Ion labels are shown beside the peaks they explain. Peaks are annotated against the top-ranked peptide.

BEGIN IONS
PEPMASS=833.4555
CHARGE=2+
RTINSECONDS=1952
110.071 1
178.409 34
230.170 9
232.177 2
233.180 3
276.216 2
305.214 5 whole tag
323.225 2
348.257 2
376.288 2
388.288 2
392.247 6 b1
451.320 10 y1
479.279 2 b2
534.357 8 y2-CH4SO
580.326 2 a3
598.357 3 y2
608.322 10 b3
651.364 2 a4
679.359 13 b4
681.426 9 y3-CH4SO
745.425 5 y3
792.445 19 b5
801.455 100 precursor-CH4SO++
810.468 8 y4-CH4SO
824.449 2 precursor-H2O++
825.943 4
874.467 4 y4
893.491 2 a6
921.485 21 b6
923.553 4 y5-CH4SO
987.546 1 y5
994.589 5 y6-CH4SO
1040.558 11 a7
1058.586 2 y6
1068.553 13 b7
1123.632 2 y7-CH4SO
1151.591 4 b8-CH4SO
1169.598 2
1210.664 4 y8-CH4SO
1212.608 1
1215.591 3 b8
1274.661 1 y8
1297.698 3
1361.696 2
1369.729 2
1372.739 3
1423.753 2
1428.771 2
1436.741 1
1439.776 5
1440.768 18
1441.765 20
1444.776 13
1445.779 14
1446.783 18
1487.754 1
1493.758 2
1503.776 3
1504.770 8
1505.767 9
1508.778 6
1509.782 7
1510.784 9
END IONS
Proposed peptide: (tmtpro)-SSEALEFM(ox)K(tmtpro) [very strong]
Mods: a TMTpro tag on the N-terminus, oxidation on M8 and a TMTpro tag on K9 | Theoretical neutral mass: 1664.8941 Da | Precursor mass error: +1.4 ppm | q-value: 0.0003 | Protein: BSD domain-containing protein 1 (BSDC1, Q9NW68) | Taxon: Homo sapiens | Observed mass: 1664.896 Da | Stretches of unproven order: none

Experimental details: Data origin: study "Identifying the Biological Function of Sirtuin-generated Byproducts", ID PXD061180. Sample species: Homo sapiens. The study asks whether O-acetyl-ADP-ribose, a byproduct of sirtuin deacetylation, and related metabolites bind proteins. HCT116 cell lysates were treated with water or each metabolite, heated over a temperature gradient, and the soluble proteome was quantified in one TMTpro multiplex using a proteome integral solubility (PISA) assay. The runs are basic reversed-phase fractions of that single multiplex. Experimental condition: strain: HCT116; material: cell lysate; extract: soluble fraction after 48-58 °C heat gradient; multiplexed treatments: water control, O-acetyl-ADP-ribose, ADP-ribose, nicotinamide, NAD, AMP (1 mM each). Cleaved with trypsin. The instrument was Orbitrap Fusion Lumos, and the fragmentation method was HCD.